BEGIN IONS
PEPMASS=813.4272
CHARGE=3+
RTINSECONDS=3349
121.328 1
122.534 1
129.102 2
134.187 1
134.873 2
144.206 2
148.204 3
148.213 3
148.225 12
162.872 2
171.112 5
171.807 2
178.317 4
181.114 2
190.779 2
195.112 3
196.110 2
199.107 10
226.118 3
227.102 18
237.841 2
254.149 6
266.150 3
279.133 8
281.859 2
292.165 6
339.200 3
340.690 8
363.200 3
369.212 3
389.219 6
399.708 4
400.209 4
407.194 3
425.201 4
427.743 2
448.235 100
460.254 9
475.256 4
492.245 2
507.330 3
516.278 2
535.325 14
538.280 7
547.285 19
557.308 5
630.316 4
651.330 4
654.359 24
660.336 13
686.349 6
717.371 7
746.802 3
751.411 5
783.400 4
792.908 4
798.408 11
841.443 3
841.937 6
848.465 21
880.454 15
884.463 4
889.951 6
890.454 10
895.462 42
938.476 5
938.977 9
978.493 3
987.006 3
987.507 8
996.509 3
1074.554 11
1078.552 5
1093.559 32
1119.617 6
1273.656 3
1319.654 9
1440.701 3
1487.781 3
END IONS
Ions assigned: {"516.278": "y6+", "630.316": "y8+", "798.408": "y10+", "399.708": "y10++", "895.462": "y11+", "448.235": "y11++", "996.509": "y12+", "1093.559": "y13+", "547.285": "y13++", "1319.654": "y15+", "660.336": "y15++", "792.908": "y18++", "889.951": "y20++", "938.476": "y21++", "987.006": "y22++", "369.212": "b4+", "1119.617": "b12+", "129.102": "y1-H2O+", "978.493": "y12-H2O+", "538.280": "y13-H2O++", "651.330": "y15-H2O++", "254.149": "b3-H2O+", "171.112": "internal PT-CO", "195.112": "internal PP", "199.107": "internal PT", "226.118": "internal PAG", "227.102": "internal PE", "266.150": "internal PPA", "292.165": "internal PPP", "363.200": "internal PPPA", "389.219": "internal PPPP", "425.201": "internal PEPT", "460.254": "internal PPPPA", "492.245": "internal PPAPE", "557.308": "internal PPPPPA", "890.454": "y20++ isotope", "938.977": "y21++ isotope"}
Suggested sequence: ASLPPPPPPPPAPEPTPPAGGPGSAGK
Reliability: very high
Precursor error: -1.8 ppm | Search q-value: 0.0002 | Residues whose order the peaks leave open: A1-P4, P10-A12, P13-E14, P18-A19, P22-K27

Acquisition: The study covers Yarrowia lipolytica and Rhodotorula toruloides. Conditions of this sample: strain: IFO0880; material: cells; method: label-free data-dependent acquisition, Orbitrap Fusion Lumos. Protease: trypsin. Fragmentation mode: HCD.